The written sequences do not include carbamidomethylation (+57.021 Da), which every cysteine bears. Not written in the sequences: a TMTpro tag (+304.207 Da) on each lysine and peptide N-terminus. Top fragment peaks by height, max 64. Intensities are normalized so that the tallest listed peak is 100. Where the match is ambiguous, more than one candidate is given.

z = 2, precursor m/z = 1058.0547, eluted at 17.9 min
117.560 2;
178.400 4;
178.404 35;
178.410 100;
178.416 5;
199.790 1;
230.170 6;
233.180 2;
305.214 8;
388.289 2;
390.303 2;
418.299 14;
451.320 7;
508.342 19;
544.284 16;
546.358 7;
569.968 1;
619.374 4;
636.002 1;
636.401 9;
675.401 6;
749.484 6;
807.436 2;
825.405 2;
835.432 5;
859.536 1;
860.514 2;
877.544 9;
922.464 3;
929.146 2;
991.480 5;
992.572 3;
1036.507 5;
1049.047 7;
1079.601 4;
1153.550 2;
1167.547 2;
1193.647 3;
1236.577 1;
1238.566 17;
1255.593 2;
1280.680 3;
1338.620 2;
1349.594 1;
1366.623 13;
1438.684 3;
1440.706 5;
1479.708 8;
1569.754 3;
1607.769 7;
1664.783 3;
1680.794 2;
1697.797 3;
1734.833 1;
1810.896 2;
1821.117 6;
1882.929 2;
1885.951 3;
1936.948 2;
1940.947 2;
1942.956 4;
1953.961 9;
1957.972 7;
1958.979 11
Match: LQECSNSDQLQGK, confident
Mods: only the fixed ones
Theoretical neutral mass: 2114.0923 Da
Intensity explained: 44%
Backbone bonds with an ion: 12 of 12
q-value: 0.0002
Protein's organism: Homo sapiens
Measured neutral mass: 2114.095 Da
Fragment matches:
117.560 2 = none;
178.400 4 = none;
178.404 35 = none;
178.410 100 = none;
178.416 5 = none;
199.790 1 = none;
230.170 6 = none;
233.180 2 = none;
305.214 8 = whole tag;
388.289 2 = none;
390.303 2 = a1;
418.299 14 = b1;
451.320 7 = y1;
508.342 19 = y2;
544.284 16 = none;
546.358 7 = b2;
569.968 1 = none;
619.374 4 = y3-NH3;
636.002 1 = none;
636.401 9 = y3;
675.401 6 = b3;
749.484 6 = y4;
807.436 2 = a4;
825.405 2 = none;
835.432 5 = b4;
859.536 1 = none;
860.514 2 = y5-NH3;
877.544 9 = y5;
922.464 3 = b5;
929.146 2 = none;
991.480 5 = none;
992.572 3 = y6;
1036.507 5 = b6;
1049.047 7 = precursor-H2O++;
1079.601 4 = y7;
1153.550 2 = none;
1167.547 2 = none;
1193.647 3 = y8;
1236.577 1 = none;
1238.566 17 = b8;
1255.593 2 = none;
1280.680 3 = y9;
1338.620 2 = none;
1349.594 1 = b9-NH3;
1366.623 13 = b9;
1438.684 3 = none;
1440.706 5 = y10;
1479.708 8 = b10;
1569.754 3 = y11;
1607.769 7 = b11;
1664.783 3 = b12;
1680.794 2 = y12-NH3;
1697.797 3 = y12;
1734.833 1 = none;
1810.896 2 = none;
1821.117 6 = none;
1882.929 2 = none;
1885.951 3 = none;
1936.948 2 = none;
1940.947 2 = none;
1942.956 4 = none;
1953.961 9 = none;
1957.972 7 = none;
1958.979 11 = none

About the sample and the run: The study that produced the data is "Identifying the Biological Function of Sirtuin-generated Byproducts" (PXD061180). Species: Homo sapiens. Sample details: strain: HCT116; material: cell lysate; extract: soluble fraction after 48-58 °C heat gradient; multiplexed treatments: water control, O-acetyl-ADP-ribose, ADP-ribose, nicotinamide, NAD, AMP (1 mM each). Proteins were proteolysed with trypsin. Instrument: Orbitrap Fusion Lumos (fragmentation by HCD).